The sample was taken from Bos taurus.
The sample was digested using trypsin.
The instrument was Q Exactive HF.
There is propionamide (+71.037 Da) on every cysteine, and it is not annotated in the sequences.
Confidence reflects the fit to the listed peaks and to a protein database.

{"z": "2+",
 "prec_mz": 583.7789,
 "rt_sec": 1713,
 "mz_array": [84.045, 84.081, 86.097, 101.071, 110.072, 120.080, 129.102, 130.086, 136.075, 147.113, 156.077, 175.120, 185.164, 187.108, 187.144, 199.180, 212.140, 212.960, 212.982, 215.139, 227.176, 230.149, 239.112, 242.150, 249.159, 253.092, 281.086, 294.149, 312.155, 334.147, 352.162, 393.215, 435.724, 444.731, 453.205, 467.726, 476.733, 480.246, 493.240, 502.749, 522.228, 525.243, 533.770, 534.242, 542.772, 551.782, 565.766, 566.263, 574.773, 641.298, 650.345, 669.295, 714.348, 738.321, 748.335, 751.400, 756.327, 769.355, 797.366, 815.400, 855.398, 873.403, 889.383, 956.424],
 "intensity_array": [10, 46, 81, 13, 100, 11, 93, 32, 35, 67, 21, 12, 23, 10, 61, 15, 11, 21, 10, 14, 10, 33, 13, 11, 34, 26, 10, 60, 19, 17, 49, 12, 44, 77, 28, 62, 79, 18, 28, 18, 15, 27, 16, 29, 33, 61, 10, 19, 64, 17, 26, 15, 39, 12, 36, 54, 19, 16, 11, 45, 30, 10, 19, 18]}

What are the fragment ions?
147.11 -> y1+ +K; 294.15 -> y2+ +M[+15.9949]; 393.22 -> y3+ +V; 480.25 -> y4+ +S; 714.35 -> y6+ +SF; 815.40 -> y7+ +T; 476.73 -> y8++ +H; 534.24 -> y9++ +D; 352.16 -> b3+ +VDH; 453.21 -> b4+ +T; 873.40 -> b8+; 129.10 -> y1-H2O+; 130.09 -> y1-NH3+; 230.15 -> y2-CH4SO+; 650.35 -> y6-CH4SO+; 751.40 -> y7-CH4SO+; 444.73 -> y8-CH4SO++; 467.73 -> y8-H2O++; 525.24 -> y9-H2O++; 334.15 -> b3-H2O+; 522.23 -> b5-H2O+; 669.30 -> b6-H2O+; 756.33 -> b7-H2O+; 855.40 -> b8-H2O+; 187.11 -> a2+; 551.78 -> parent-CH4SO++; 574.77 -> parent-H2O++; 239.11 -> internal HT; 253.09 -> internal DH; 84.08 -> imm. K-NH3; 110.07 -> imm. H; 120.08 -> imm. F

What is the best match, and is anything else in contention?
* VDHTSFSVM[+15.9949]K, secure

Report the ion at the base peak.
m/z 110.072 is assigned as imm. H, that is, the immonium ion of histidine.

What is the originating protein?
Sulfotransferase (LOC783020, E1BJ78), residues 226 to 235; it is shared, with other genes numbering 1.

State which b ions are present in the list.
b3, b4 and b8.